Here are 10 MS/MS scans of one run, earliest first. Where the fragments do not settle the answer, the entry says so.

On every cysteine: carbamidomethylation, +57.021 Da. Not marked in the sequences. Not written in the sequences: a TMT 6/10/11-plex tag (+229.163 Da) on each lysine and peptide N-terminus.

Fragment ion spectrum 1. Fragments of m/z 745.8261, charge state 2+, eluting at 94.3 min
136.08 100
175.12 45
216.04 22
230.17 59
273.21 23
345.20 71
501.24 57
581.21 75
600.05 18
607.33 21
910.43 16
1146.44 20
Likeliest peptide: DVYSTDYY[+79.9663]R
Assignment confidence: 65%
Competing matches: DVYSTDY[+79.9663]YR (prob. 30%)
The doubt is over which residue is modified.
Peak assignments for the first candidate: 175.12 y1, 581.21 y3, 1146.44 y8, 345.20 b1, 607.33 b3, 910.43 b6, 136.08 imm. Y, 216.04 imm. Y(ph), 230.17 tag ion

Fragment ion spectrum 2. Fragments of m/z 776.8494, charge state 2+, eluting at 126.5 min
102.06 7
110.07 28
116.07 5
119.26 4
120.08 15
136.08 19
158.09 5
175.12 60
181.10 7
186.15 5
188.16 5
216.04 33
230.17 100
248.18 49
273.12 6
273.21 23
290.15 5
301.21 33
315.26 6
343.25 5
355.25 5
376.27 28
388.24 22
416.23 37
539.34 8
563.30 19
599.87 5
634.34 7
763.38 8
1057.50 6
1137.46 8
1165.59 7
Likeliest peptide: ADFAEY[+79.9663]ASVDR
Assignment confidence: 95%
Theoretical neutral mass: 1551.6809 Da; Precursor error: +2.1 ppm; Bond coverage: 7 of 10; Source protein: Phosphoprotein associated with glycosphingolipid-enriched microdomains 1 (Pag1, Q3U1F9); Protein positions: 219-229
Peak assignments: 175.12 y1, 290.15 y2, 1137.46 y9, 301.21 b1, 416.23 b2, 563.30 b3, 634.34 b4, 763.38 b5, 158.09 y1-NH3, 273.12 y2-NH3, 273.21 a1, 388.24 a2, 102.06 imm. E, 120.08 imm. F, 136.08 imm. Y, 216.04 imm. Y(ph), 230.17 tag ion

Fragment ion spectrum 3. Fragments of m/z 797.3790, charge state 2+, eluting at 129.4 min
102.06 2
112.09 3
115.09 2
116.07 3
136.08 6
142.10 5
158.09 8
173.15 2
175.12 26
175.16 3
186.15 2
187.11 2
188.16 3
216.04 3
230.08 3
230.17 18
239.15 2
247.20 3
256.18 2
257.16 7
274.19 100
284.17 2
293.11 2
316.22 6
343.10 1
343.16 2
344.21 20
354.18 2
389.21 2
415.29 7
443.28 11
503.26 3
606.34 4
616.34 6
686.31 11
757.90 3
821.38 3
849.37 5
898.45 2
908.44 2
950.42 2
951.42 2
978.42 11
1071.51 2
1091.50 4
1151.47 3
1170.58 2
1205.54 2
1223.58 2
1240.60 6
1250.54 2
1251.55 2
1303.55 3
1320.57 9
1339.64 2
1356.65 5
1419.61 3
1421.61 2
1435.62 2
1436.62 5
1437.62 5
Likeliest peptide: NVY[+79.9663]YELNDVR
Assignment confidence: 95%
Theoretical neutral mass: 1592.7439 Da; Precursor error: -0.3 ppm; Bond coverage: 9 of 9
Peak assignments: 175.12 y1, 274.19 y2, 389.21 y3, 503.26 y4, 616.34 y5, 908.44 y7, 1151.47 y8, 1250.54 y9, 344.21 b1, 443.28 b2, 686.31 b3, 849.37 b4, 978.42 b5, 1091.50 b6, 1205.54 b7, 1320.57 b8, 158.09 y1-NH3, 256.18 y2-H2O, 257.16 y2-NH3, 1303.55 b8-NH3, 316.22 a1, 415.29 a2, 821.38 a4, 950.42 a5, 230.08 int. ND, 293.11 int. YE, 343.10 int. VY[+79.9663], 343.16 int. LND, 102.06 imm. E, 112.09 imm. R-NH3, 136.08 imm. Y, 216.04 imm. Y(ph), 230.17 tag ion, 951.42 a5 isotope, 1251.55 y9 isotope

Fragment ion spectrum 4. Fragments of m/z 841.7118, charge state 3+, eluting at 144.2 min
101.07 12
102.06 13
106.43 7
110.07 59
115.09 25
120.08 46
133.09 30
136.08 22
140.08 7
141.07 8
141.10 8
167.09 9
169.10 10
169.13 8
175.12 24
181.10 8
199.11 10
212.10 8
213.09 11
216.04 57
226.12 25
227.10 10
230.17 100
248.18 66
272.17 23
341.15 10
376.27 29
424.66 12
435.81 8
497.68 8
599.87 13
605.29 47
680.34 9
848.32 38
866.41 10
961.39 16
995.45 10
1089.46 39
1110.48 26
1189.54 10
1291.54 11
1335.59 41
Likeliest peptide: SCQY[+79.9663]LQVPQDEWSGYTPR
Assignment confidence: 99%
Theoretical neutral mass: 2522.1140 Da; Precursor error: -0.2 ppm; Bond coverage: 11 of 17; Source protein: Disks large-associated protein 1 (Dlgap1, Q9D415); Protein positions: 320-337
Peak assignments: 175.12 y1, 272.17 y2, 680.34 y6, 866.41 y7, 995.45 y8, 1110.48 y9, 1335.59 y11, 605.29 b3, 848.32 b4, 961.39 b5, 1089.46 b6, 341.15 int. PQD, 101.07 imm. Q, 102.06 imm. E, 136.08 imm. Y, 216.04 imm. Y(ph), 230.17 tag ion

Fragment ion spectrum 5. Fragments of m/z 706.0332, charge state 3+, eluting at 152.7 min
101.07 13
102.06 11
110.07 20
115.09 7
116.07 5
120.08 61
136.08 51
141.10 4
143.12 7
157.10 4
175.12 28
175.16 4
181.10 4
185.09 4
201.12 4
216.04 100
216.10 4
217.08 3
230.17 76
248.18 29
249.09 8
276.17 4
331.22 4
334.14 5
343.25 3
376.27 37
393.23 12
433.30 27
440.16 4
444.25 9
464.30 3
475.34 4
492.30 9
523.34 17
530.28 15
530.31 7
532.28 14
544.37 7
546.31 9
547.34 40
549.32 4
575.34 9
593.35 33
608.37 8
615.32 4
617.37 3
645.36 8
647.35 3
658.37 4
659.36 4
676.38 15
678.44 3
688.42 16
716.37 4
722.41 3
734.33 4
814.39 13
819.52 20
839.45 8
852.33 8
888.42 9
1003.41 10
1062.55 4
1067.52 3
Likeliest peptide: YVTLIY[+79.9663]TNYENGK
Assignment confidence: 95%
Theoretical neutral mass: 2115.0695 Da; Precursor error: +3.9 ppm; Bond coverage: 10 of 12; Source protein: Glutathione S-transferase P 1 (Gstp1, P19157); Protein positions: 104-116
Peak assignments: 376.27 y1, 433.30 y2, 547.34 y3, 676.38 y4, 839.45 y5, 393.23 b1, 492.30 b2, 593.35 b3, 819.52 b5, 1062.55 b6, 530.31 y3-NH3, 658.37 y4-H2O, 659.36 y4-NH3, 575.34 b3-H2O, 688.42 b4-H2O, 464.30 a2, 102.06 imm. E, 136.08 imm. Y, 216.04 imm. Y(ph), 230.17 tag ion

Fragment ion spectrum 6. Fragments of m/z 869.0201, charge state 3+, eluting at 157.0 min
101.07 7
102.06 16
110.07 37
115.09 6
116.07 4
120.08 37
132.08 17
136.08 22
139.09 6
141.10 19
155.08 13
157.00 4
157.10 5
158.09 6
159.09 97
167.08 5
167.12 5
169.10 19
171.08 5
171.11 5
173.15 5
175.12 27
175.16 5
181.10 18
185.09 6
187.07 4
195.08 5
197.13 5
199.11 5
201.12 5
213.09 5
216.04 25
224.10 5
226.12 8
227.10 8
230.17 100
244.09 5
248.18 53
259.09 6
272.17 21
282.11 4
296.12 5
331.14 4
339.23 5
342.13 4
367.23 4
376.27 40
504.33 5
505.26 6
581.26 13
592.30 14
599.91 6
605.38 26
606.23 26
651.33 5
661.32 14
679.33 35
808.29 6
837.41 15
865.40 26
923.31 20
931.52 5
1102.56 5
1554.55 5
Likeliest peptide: SGMSSWWSSDDNLDSDSTY[+79.9663]R
Assignment confidence: 90%
Theoretical neutral mass: 2604.0315 Da; Precursor error: +2.7 ppm; Bond coverage: 9 of 19; Source protein: Disks large-associated protein 2 (Dlgap2, Q8BJ42); Protein positions: 294-313
Peak assignments: 175.12 y1, 606.23 y4, 808.29 y6, 923.31 y7, 1554.55 y13, 505.26 b3, 592.30 b4, 679.33 b5, 865.40 b6, 158.09 y1-NH3, 661.32 b5-H2O, 651.33 a5, 837.41 a6, 136.08 imm. Y, 159.09 imm. W, 216.04 imm. Y(ph), 230.17 tag ion

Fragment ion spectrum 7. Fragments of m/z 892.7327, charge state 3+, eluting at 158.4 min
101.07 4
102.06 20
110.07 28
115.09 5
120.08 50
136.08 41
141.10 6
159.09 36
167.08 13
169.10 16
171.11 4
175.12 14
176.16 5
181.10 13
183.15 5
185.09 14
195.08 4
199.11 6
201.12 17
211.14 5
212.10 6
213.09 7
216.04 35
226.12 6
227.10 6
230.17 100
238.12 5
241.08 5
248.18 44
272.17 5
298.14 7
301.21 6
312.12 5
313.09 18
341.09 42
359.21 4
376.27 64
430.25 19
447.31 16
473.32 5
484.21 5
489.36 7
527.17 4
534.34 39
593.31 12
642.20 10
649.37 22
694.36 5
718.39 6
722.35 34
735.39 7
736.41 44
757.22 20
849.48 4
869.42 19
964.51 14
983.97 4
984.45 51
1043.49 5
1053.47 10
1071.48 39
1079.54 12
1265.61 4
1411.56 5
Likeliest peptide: AEYEFDSPY[+79.9663]WDDISDSAK
Assignment confidence: 98%
Theoretical neutral mass: 2675.1722 Da; Precursor error: +1.5 ppm; Bond coverage: 16 of 17
Peak assignments: 376.27 y1, 447.31 y2, 534.34 y3, 649.37 y4, 736.41 y5, 849.48 y6, 964.51 y7, 1079.54 y8, 1265.61 y9, 301.21 b1, 430.25 b2, 593.31 b3, 722.35 b4, 869.42 b5, 984.45 b6, 1071.48 b7, 1411.56 b9, 718.39 y5-H2O, 1053.47 b7-H2O, 694.36 a4, 1043.49 a7, 167.08 int. SP-H2O, 185.09 int. SP, 201.12 int. IS, 313.09 int. PY[+79.9663]-CO, 341.09 int. PY[+79.9663], 527.17 int. PY[+79.9663]W, 642.20 int. PY[+79.9663]WD, 757.22 int. PY[+79.9663]WDD, 102.06 imm. E, 120.08 imm. F, 136.08 imm. Y, 159.09 imm. W, 216.04 imm. Y(ph), 230.17 tag ion

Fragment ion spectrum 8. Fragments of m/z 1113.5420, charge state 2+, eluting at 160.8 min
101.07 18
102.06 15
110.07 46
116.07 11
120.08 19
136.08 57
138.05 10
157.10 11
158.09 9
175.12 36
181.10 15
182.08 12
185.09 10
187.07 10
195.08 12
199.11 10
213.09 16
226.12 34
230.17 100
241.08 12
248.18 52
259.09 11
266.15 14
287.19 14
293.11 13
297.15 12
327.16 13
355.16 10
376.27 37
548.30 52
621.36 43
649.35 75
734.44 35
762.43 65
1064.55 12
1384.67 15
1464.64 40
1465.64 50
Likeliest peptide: GFNTLPSTEISMY[+79.9663]TLSR
Assignment confidence: 80%
Peak assignments: 175.12 y1, 1464.64 y12, 287.19 b1, 548.30 b3, 649.35 b4, 762.43 b5, 158.09 y1-NH3, 621.36 a4, 734.44 a5, 1064.55 prec-H3PO4^2, 102.06 imm. E, 120.08 imm. F, 136.08 imm. Y, 230.17 tag ion, 1465.64 y12 isotope

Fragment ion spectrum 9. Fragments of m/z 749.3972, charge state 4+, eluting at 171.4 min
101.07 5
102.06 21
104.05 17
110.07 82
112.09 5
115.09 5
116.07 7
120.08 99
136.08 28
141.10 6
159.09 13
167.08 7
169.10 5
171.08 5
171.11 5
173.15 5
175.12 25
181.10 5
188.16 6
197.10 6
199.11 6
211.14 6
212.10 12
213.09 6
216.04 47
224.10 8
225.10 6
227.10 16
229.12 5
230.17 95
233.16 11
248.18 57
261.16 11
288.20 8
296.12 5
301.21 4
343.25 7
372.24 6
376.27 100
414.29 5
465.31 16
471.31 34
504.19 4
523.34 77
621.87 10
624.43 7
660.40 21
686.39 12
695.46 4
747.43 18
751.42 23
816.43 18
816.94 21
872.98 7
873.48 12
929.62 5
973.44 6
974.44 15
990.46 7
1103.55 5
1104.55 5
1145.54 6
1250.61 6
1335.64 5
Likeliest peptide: LKTQPTDEEMLFIY[+79.9663]SHFK
Assignment confidence: 99%
Theoretical neutral mass: 2993.5582 Da; Precursor error: +0.5 ppm; Bond coverage: 12 of 17; Source protein: Acyl-CoA-binding protein (Dbi, P31786); Protein positions: 16-33
Peak assignments: 376.27 y1, 523.34 y2, 660.40 y3, 747.43 y4, 990.46 y5, 1103.55 y6, 1250.61 y7, 343.25 b1, 929.62 b4, 465.31 b4^2, 621.87 b7^2, 686.39 b8^2, 816.43 b10^2, 872.98 b11^2, 973.44 y5-NH3, 171.11 int. PT-CO, 181.10 int. PT-H2O, 197.10 int. SH-CO, 199.11 int. PT, 225.10 int. SH, 233.16 int. LF-CO, 261.16 int. LF, 504.19 int. FIY[+79.9663], 101.07 imm. Q, 102.06 imm. E, 104.05 imm. M, 110.07 imm. H, 120.08 imm. F, 136.08 imm. Y, 216.04 imm. Y(ph), 230.17 tag ion, 816.94 b10^2 isotope, 873.48 b11^2 isotope, 1104.55 y6 isotope

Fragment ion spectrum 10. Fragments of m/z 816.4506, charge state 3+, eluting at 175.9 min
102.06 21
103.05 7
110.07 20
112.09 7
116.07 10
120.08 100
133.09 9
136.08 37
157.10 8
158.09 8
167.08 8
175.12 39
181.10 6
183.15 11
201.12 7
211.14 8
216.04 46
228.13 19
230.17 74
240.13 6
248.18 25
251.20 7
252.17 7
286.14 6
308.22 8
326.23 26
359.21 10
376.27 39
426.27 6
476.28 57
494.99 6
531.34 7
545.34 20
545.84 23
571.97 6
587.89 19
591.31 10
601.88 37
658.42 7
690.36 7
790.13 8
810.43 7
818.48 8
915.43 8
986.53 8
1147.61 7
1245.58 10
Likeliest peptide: EYKPLIIY[+79.9663]NAIDSLTR
Assignment confidence: 90%
Theoretical neutral mass: 2446.3279 Da; Precursor error: +0.9 ppm; Bond coverage: 7 of 15; Source protein: Guanine nucleotide-binding protein G(z) subunit alpha (Gnaz, O70443); Protein positions: 68-83
Peak assignments: 175.12 y1, 476.28 y4, 591.31 y5, 1245.58 y10, 359.21 b1, 545.34 b5^2, 601.88 b6^2, 658.42 b7^2, 986.53 b12^2, 158.09 y1-NH3, 102.06 imm. E, 112.09 imm. R-NH3, 136.08 imm. Y, 216.04 imm. Y(ph), 230.17 tag ion, 545.84 b5^2 isotope

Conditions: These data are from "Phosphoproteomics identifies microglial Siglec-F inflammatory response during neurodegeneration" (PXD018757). Sample: Mus musculus. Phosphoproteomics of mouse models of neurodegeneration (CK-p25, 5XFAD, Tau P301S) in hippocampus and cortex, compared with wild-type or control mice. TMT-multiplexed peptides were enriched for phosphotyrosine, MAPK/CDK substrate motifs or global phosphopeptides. Sample details: method: TMT labelled, phosphopeptide enrichment, LC-MS/MS; extract: phosphotyrosine enrichment. The digesting enzyme was trypsin. These are HCD spectra.